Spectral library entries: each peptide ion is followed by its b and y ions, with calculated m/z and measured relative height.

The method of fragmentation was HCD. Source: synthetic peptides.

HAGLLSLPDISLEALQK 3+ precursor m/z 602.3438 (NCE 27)
147.113,5 y1;
209.103,2 b2;
275.171,5 y2;
290.166,2 b6++;
346.708,1 b7++;
351.213,3 y6++;
379.209,5 b4;
388.255,3 y3;
395.235,1 b8++;
451.271,3 y8++;
452.748,2 b9++;
459.293,10 y4;
492.293,12 b5;
509.290,4 b10++;
552.806,5 b11++;
557.311,100 y10++;
579.325,32 b6;
588.335,20 y5;
613.853,3 y11++;
673.869,1 b13++;
692.409,56 b7;
701.419,20 y6;
770.453,1 y14++;
788.451,50 y7;
789.462,19 b8;
901.535,13 y8;
904.489,23 b9;
1016.562,12 y9;
1017.573,11 b10;
1104.605,3 b11;
1113.615,30 y10

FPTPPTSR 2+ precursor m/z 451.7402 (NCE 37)
175.119,7 y1;
230.629,11 y4++;
245.128,19 b2;
262.151,2 y2;
279.156,76 y5++;
329.680,1 y6++;
346.176,5 b3;
363.199,6 y3;
378.206,2 y7++;
443.229,5 b4;
460.251,61 y4;
540.282,9 b5;
557.304,100 y5;
641.329,2 b6;
658.352,35 y6;
755.405,11 y7

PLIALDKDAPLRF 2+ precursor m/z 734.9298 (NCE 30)
166.086,5 y1;
211.144,100 b2;
322.187,4 y2;
324.228,46 b3;
395.265,53 b4;
423.745,2 y7++;
481.259,2 y8++;
508.349,11 b5;
532.324,22 y4;
537.801,5 y9++;
573.319,22 y10++;
603.361,67 y5;
623.376,17 b6;
629.861,68 y11++;
652.390,12 b12++;
686.403,26 y12++;
718.388,31 y6;
751.471,6 b7;
846.483,41 y7;
866.498,23 b8;
937.535,7 b9;
961.510,56 y8;
1074.594,42 y9;
1145.631,68 y10;
1147.672,1 b11;
1258.715,29 y11;
1371.799,5 y12

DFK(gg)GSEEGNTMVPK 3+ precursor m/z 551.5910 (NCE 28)
147.113,13 y1;
244.166,100 y2;
263.103,15 b2;
343.234,16 y3;
474.274,11 y4;
505.241,26 b3;
575.322,17 y5;
590.249,10 b10++;
649.294,9 b5;
689.365,11 y6;
695.835,32 y12++;
746.387,40 y7;
778.337,15 b6;
875.429,20 y8;
1091.504,7 y10;
1310.532,6 b11

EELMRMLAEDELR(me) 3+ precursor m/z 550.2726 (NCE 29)
189.135,12 y1;
259.092,12 b2;
302.219,26 y2;
338.169,2 y5++;
395.683,1 b6++;
431.261,24 y3;
546.288,54 y4;
573.800,33 y9++;
639.321,65 y10++;
659.318,2 b5;
675.331,63 y5;
695.863,100 y11++;
746.368,81 y6;
760.384,19 y12++;
790.359,6 b6;
859.452,8 y7;
903.443,2 b7;
974.480,2 b8

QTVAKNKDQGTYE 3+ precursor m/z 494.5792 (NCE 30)
148.060,100 y1;
230.114,8 b2;
311.124,38 y2;
329.182,2 b3;
400.219,2 b4;
443.243,2 b8++;
535.783,1 b10++;
541.759,3 y9++;
586.307,5 b11++;
626.812,7 y11++;
667.839,2 b12++;
677.336,5 y12++;
954.416,3 y8

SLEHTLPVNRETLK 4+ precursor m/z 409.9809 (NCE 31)
147.113,34 y1;
201.123,15 b2;
216.134,2 y5+++;
234.116,2 b4++;
254.149,2 y6+++;
260.197,5 y2;
284.640,1 b5++;
319.522,12 y8+++;
330.166,3 b3;
361.245,4 y3;
380.719,4 y6++;
430.253,9 y7++;
436.586,22 y11+++;
467.225,6 b4;
478.780,100 y8++;
479.600,7 y12+++;
517.295,8 y13+++;
535.322,13 y9++;
568.273,10 b5;
585.846,24 y10++;
654.375,9 y11++;
681.357,3 b6;
760.431,12 y6;
859.500,7 y7;
956.552,16 y8

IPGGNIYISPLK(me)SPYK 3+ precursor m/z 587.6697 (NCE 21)
211.144,14 b2;
423.758,5 y7++;
467.274,5 y8++;
605.348,5 y10++;
775.932,68 y14++;
807.948,9 b15++;
824.459,100 y15++;
846.508,9 y7

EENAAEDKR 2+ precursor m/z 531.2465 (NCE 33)
175.119,30 y1;
259.092,27 b2;
303.214,100 y2;
309.664,7 y5++;
345.182,15 y6++;
373.135,11 b3;
402.204,30 y7++;
418.241,17 y3;
444.173,6 b4;
466.725,10 y8++;
547.283,35 y4;
618.321,74 y5;
689.358,42 y6;
803.401,56 y7;
887.374,2 b8;
932.443,4 y8

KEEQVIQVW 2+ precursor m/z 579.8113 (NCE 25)
205.097,100 y1;
258.145,1 b2;
304.166,55 y2;
307.661,2 b5++;
364.203,18 b6++;
387.187,2 b3;
428.232,28 b7++;
432.224,12 y3;
477.766,11 b8++;
515.246,4 b4;
545.308,5 y4;
614.314,37 b5;
727.398,42 b6;
855.457,78 b7;
954.525,92 b8

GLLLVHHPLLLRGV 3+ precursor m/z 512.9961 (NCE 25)
171.113,30 b2;
284.197,42 b3;
331.209,1 y3;
384.261,43 y7++;
385.737,3 b7++;
397.281,10 b4;
434.264,1 b8++;
444.293,5 y4;
452.790,20 y8++;
490.806,6 b9++;
496.349,4 b5;
521.319,52 y9++;
547.348,2 b10++;
557.377,12 y5;
570.854,68 y10++;
627.396,100 y11++;
633.408,3 b6;
670.461,3 y6;
683.938,88 y12++;
767.514,22 y7;
770.467,9 b7;
904.573,7 y8

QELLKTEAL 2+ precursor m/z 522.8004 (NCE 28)
132.102,92 y1;
203.139,56 y2;
258.108,42 b2;
332.182,3 y3;
337.708,1 y6++;
371.193,20 b3;
394.250,8 y7++;
421.735,2 b7++;
433.229,10 y4;
457.253,22 b8++;
484.277,8 b4;
561.324,100 y5;
612.372,2 b5;
674.408,67 y6;
713.419,2 b6;
787.492,68 y7;
842.462,7 b7;
913.499,10 b8;
916.535,10 y8

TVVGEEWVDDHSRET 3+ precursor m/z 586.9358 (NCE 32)
201.123,100 b2;
300.192,5 b3;
315.154,2 y5++;
357.213,2 b4;
372.667,6 y6++;
405.209,6 y3;
430.181,5 y7++;
479.715,10 y8++;
492.241,24 y4;
572.755,27 y9++;
629.300,37 y5;
637.276,24 y10++;
701.797,15 y11++;
730.308,85 y12++;
744.327,25 y6;
779.842,85 y13++;
829.376,2 y14++;
859.354,69 y7;
958.422,54 y8;
1144.502,25 y9;
1273.544,8 y10;
1459.608,3 y12

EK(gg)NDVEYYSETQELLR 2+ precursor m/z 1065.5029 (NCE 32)
175.119,15 y1;
288.203,7 y2;
372.188,20 b2;
401.287,13 y3;
486.231,11 b3;
530.330,9 y4;
601.258,6 b4;
658.388,8 y5;
700.326,9 b5;
759.436,30 y6;
829.369,5 b6;
888.479,15 y7;
975.511,78 y8;
992.432,3 b7;
1000.982,2 y15++;
1138.574,82 y9;
1301.637,97 y10;
1430.680,100 y11;
1529.748,31 y12;
1644.775,21 y13;
1758.818,27 y14